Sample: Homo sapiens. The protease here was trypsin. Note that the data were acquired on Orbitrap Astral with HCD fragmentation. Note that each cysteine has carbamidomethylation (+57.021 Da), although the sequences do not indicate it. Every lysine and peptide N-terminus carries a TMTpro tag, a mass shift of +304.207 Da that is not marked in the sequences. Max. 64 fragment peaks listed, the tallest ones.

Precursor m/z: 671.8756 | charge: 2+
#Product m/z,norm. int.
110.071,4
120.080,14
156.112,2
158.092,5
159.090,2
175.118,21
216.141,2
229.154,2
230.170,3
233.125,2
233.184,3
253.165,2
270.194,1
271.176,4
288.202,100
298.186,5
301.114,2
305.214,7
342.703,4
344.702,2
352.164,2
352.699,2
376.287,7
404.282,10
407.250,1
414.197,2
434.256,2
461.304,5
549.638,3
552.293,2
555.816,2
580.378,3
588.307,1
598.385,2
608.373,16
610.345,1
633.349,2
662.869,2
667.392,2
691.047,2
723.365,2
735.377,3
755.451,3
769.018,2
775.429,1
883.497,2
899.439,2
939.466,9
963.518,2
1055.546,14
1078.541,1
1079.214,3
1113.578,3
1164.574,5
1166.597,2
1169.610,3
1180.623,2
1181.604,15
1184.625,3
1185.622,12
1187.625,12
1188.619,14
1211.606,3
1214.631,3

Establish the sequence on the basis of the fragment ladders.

Neutral precursor mass: 1341.737 Da, from m/z 671.8756 at charge 2+.

y fragments, read from the C-terminus, starting with one water and one proton (19.018):
y1 175.118: +156.100 = R
y2 288.202: +113.084 = L/I
y? 588.307: +300.105 = a mass that would fit H + Y, or N + W
y? 735.377: +147.070 = F
y? 939.466: +204.089 = a mass that would fit F + G
Remainder from the last y ion to MH+: 403.28 = V with the terminal +304.21

b ladder, read from the N-terminal end, beginning with a proton (1.007):
b1 404.282: +403.275 = V with the terminal +304.21
b2 461.304: +57.022 = G
b3 608.373: +147.069 = F
b5 883.497: +275.124 = a mass that would fit F + Q
b7 1055.546: +172.049 = a mass that would fit D + G
What remains between the final b ion and the whole peptide (MH+, less water)? 269.19 = a mass that would fit L/I + R

b 883.497 plus y 588.307 differs from the neutral mass plus two protons by 128.05 = Q

Sequence with mass gaps: VGFFQ(172.049 Da)LR. L stands for leucine or isoleucine, which have the same mass.

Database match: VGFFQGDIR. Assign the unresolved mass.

The gap of 172.049 is GD, calculated 172.048.
Its calculated mass is 1341.737 Da, and the precursor gives 1341.737.

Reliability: 99%
Fragment assignments:
175.118 → y1
288.202 → y2
588.307 → y5
735.377 → y6
939.466 → y8
404.282 → b1
461.304 → b2
608.373 → b3
883.497 → b5
1055.546 → b7
158.092 → y1-17
270.194 → y2-18
271.176 → y2-17
376.287 → a1
580.378 → a3
662.869 → precursor-18^2
301.114 → internal-QGD
352.164 → internal-GFF
414.197 → internal-QGDI
120.080 → immonium F
305.214 → intact tag